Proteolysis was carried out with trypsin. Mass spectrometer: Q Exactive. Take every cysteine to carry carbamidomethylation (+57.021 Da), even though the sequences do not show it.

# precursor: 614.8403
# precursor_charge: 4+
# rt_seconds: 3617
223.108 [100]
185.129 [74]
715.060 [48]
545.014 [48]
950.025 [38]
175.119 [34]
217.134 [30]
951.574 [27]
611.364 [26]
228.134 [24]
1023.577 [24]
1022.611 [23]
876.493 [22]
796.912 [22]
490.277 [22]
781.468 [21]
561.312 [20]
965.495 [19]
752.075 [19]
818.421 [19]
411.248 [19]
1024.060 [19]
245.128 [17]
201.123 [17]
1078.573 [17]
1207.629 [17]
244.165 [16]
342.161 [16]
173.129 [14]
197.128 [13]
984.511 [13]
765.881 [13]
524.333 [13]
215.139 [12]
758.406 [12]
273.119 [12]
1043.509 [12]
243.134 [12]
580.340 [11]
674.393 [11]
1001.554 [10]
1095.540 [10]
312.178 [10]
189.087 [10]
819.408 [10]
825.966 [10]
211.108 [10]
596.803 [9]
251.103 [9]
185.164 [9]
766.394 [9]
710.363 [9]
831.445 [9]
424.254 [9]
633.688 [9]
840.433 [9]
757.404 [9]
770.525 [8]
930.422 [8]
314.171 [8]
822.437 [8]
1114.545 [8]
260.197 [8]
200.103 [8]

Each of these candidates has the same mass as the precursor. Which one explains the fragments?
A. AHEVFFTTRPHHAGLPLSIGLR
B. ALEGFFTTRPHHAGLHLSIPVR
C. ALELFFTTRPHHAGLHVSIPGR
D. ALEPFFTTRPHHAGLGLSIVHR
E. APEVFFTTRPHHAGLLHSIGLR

(D)

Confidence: 99%
Peak assignments: 175.119 (y1); 312.178 (y2); 411.248 (y3); 524.333 (y4); 611.364 (y5); 781.468 (y7); 951.574 (y9); 1022.611 (y10); 580.340 (y11++); 825.966 (y15++); 876.493 (y16++); 950.025 (y17++); 633.688 (y17+++); 715.060 (y19+++); 185.129 (b2); 314.171 (b3); 228.134 (GLG internal)